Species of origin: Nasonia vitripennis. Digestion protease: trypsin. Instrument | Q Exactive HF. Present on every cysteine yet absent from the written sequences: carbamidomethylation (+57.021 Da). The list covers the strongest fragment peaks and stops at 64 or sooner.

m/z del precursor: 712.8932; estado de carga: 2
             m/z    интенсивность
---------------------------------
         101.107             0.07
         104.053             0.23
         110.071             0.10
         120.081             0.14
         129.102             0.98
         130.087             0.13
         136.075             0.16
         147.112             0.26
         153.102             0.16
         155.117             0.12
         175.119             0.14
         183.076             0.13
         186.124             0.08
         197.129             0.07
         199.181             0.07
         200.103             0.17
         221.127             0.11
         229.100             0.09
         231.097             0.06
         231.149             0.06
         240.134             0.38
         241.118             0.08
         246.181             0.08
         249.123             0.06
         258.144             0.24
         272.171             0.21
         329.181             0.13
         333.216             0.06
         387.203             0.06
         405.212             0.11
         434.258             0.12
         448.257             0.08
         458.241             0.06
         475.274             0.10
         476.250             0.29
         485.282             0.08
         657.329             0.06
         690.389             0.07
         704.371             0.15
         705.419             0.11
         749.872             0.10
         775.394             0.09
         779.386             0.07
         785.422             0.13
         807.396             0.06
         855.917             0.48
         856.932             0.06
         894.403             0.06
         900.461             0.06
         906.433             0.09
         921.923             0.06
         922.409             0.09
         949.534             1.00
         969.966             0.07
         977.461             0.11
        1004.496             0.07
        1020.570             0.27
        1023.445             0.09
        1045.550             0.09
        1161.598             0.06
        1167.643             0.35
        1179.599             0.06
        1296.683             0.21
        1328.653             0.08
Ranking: {"KEFAPFGTITSVK": "99%"}
Theoretical neutral mass: 1423.7711 Da; Precursor error: +0.5 ppm; Explained intensity: 56%; Cleavages seen: 9 of 12; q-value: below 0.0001; Species: Nasonia vitripennis; Order not shown by the fragments: P5-F6, G7-I9
Ions assigned: 101.107 a(1); 120.081 imm F; 129.102 y(1)-H2O; 130.087 y(1)-NH3; 147.112 y(1); 240.134 b(2)-H2O; 241.118 b(2)-NH3; 246.181 y(2); 258.144 b(2); 333.216 y(3); 387.203 b(3)-H2O; 405.212 b(3); 434.258 y(4); 448.257 a(4); 458.241 b(4)-H2O; 475.274 y(9)++; 476.250 b(4); 704.371 precursor-NH3++; 705.419 y(7); 949.534 y(9); 1020.570 y(10); 1161.598 b(11)-H2O; 1167.643 y(11); 1179.599 b(11); 1296.683 y(12)